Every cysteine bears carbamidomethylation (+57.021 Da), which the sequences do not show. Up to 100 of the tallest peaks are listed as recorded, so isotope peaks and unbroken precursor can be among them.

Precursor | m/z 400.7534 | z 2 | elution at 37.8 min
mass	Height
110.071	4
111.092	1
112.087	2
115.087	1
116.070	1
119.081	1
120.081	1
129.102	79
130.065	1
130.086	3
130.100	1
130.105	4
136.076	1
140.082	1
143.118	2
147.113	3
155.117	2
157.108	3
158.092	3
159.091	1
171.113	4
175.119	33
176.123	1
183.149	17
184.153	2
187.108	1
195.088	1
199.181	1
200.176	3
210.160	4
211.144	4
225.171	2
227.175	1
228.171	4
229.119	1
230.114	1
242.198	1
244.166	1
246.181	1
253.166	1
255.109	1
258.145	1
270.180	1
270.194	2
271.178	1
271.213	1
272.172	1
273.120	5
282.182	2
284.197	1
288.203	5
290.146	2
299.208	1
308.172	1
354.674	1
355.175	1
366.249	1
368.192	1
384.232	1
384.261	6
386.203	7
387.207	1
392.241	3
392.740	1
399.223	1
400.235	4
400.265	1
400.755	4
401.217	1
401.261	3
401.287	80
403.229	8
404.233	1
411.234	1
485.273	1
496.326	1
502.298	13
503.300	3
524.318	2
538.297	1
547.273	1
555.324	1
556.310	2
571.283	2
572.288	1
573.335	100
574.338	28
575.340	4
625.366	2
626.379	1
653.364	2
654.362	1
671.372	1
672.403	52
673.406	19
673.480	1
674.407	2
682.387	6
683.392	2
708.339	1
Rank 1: KVAVLDR (confidence 99%)
Mods: none
Monoisotopic mass: 799.4916 Da
Precursor mass error: +0.8 ppm
Cleavages seen: 6 of 6
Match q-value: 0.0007
Observed mass: 799.492 Da
Explained peaks: 112.087 immonium R-NH3 | 143.118 internal VA-CO | 157.108 y1-H2O | 158.092 y1-NH3 | 171.113 internal VA | 175.119 y1 | 176.123 y1+i | 200.176 a2 | 210.160 b2-H2O | 211.144 b2-NH3 | 228.171 b2 | 229.119 internal LD | 270.180 internal VAV | 271.213 a3 | 273.120 y2-NH3 | 282.182 b3-NH3 | 284.197 internal AVL | 290.146 y2 | 299.208 b3 | 386.203 y3-NH3 | 387.207 y3-NH3+i | 392.241 prec-NH3^2 | 392.740 prec-NH3^2+i | 399.223 internal AVLD | 400.755 prec^2 | 401.261 prec^2+i | 403.229 y3 | 404.233 y3+i | 485.273 y4-NH3 | 502.298 y4 | 503.300 y4+i | 555.324 y5-H2O | 556.310 y5-NH3 | 573.335 y5 | 574.338 y5+i | 575.340 y5+2i | 672.403 y6 | 673.406 y6+i | 674.407 y6+2i

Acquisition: enzyme=trypsin. Fragmentation by HCD; spectra measured on Orbitrap Exploris 480.